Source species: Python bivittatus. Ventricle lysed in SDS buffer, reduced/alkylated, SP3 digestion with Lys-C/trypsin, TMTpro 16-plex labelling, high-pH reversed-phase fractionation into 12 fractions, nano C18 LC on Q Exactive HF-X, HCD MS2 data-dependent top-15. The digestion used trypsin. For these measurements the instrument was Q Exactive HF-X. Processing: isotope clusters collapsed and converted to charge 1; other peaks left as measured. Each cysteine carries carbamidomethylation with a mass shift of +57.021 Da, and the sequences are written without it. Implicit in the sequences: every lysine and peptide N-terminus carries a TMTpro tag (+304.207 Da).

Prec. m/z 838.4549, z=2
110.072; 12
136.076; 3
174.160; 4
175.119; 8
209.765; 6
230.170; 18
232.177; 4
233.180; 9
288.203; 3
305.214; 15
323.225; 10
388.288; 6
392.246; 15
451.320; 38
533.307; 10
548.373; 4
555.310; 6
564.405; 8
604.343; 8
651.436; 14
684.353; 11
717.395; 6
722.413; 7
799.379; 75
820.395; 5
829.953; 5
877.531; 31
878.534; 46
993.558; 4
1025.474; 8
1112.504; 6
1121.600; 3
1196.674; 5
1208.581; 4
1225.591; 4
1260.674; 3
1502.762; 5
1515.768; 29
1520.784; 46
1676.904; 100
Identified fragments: 451.320: y1 +K | 564.405: y2 +L | 651.436: y3 +S | 877.531: y5 +PE | 1121.600: y7 +ED | 392.246: b1 +S | 555.310: b2 +Y | 684.353: b3 +E | 799.379: b4 +D | 1025.474: b6 +PE | 1112.504: b7 +S | 1225.591: b8 +L | 136.076: Imm-Y | 305.214: whole tag
Top hit: SYEDPESLK
Confidence: very strong, 99%
Modifications: only the fixed ones
Molecular formula: C62[13C]14H120N12[15N]4O25
Calculated monoisotopic mass: 1674.8962 Da
Error: -0.5 ppm
Matched intensity: 39%
Bonds covered: 7 of 8
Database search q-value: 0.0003
Order taken from the database: P5-E6